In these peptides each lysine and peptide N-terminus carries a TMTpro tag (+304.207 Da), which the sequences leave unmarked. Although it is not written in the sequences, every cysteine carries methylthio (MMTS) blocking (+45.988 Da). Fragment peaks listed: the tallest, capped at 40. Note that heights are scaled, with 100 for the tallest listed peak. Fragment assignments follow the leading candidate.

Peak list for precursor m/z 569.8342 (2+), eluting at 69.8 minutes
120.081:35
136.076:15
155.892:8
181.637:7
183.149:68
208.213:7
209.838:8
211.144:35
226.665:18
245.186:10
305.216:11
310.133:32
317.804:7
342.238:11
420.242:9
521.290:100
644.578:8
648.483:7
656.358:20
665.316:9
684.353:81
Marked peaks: 521.290 (b2), 684.353 (b3), 183.149 (internal-IP-CO), 211.144 (internal-IP), 656.358 (a3), 136.076 (immonium Y), 305.216 (tag ion), 342.238 (y3), 245.186 (y2)
ID: TDYIPLL (confidence 90%)
PTMs: only the fixed ones | Bonds covered: 4 of 6 | From protein: Microtubule-associated protein 4 (MAP4, P27816) | Taxon: Homo sapiens | Specificity: one end was not made by the enzyme | Order taken from the database: T1-D2

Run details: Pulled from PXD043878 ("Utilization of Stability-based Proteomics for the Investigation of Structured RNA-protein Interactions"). Sample from Homo sapiens. Experimental condition: strain: LNCaP; material: nuclear lysate. The protease here was trypsin. The instrument in this experiment was Orbitrap Exploris 480; ions were fragmented by HCD.